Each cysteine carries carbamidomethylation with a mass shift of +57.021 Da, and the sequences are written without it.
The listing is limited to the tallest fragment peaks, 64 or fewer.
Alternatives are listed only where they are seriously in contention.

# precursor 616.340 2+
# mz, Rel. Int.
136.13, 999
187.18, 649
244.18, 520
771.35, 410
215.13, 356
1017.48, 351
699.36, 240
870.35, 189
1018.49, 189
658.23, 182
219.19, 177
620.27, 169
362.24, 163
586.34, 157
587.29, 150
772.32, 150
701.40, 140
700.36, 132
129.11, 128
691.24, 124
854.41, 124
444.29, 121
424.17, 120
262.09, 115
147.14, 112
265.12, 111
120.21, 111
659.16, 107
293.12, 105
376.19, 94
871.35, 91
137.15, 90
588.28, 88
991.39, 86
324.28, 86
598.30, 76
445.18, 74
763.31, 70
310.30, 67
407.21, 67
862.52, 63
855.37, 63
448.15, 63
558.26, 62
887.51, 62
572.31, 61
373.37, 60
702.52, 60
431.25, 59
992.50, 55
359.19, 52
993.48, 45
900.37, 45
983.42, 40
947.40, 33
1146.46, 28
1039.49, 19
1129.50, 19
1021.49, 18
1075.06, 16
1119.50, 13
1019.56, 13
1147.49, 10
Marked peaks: 120.21 [F immonium] | 129.11 [y1-H2O] | 136.13 [Y immonium] | 147.14 [y1] | 187.18 [a2] | 215.13 [b2] | 293.12 [y2-NH3] | 310.30 [y2] | 362.24 [b3] | 407.21 [y3-NH3] | 424.17 [y3] | 658.23 [y5] | 771.35 [y6] | 772.32 [y6 M+1] | 870.35 [y7] | 871.35 [y7 M+1] | 1017.48 [y8] | 1018.49 [y8 M+1]
Peptide: TLFVLAYNYK
Certainty: 99%
Modified residues: none | Elemental formula: C61H90N12O15 | Calculated monoisotopic mass: 1230.6649 Da | Intensity explained: 53% | Bonds covered: 7 of 9 | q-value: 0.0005 | Residues whose order the peaks leave open: T1-L2, A6-Y7

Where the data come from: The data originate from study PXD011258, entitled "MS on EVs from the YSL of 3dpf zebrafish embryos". The biological source of the sample is Danio rerio. Conditions of this sample: material: extracellular vesicles. Protease: trypsin. Instrument: LTQ Orbitrap (fragmentation by HCD). Low-resolution MS/MS; allow 0.5 m/z on fragment masses.